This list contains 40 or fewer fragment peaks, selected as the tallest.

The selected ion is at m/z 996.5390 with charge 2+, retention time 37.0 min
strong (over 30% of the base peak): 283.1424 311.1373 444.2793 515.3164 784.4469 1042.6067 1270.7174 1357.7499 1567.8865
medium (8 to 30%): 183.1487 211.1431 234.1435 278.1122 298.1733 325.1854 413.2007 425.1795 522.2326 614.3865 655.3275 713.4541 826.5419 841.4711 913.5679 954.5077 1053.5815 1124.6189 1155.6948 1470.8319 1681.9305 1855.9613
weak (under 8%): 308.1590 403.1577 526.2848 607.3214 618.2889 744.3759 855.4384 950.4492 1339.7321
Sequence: FYNPISDIESLVVAPISK (confidence 0.99)
Chemical formula: C93H146N20O28
Theoretical neutral mass: 1991.0615 Da
Mass error: +1.0 ppm
Bond coverage: 14 of 17
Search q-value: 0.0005
Protein: Probable pre-mRNA-splicing factor ATP-dependent RNA helicase DEAH9 (At4g18465, F4JRJ6)
Measured neutral mass: 1991.063 Da
Assignments: PI-CO internal (183.1487), PI internal (211.1431), y2 (234.1435), YN internal (278.1122), a2 (283.1424), PIS internal (298.1733), b2 (311.1373), NPI internal (325.1854), PISD internal (413.2007), b3 (425.1795), y4 (444.2793), y5 (515.3164), b4 (522.2326), PISDI internal (526.2848), y6 (614.3865), b5-NH3 (618.2889), PISDIE internal (655.3275), y7 (713.4541), y15 2+ (784.4469), y8 (826.5419), y16 2+ (841.4711), y9 (913.5679), b8 (950.4492), y10 (1042.6067), y11 (1155.6948), y12 (1270.7174), y13-H2O (1339.7321), y13 (1357.7499), y14 (1470.8319), y15 (1567.8865), y16 (1681.9305)

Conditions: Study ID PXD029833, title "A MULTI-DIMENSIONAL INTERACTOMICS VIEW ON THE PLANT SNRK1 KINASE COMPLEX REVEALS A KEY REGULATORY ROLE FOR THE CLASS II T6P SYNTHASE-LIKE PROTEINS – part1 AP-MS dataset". The sample was sourced from Arabidopsis thaliana. The proteins underwent trypsin digestion.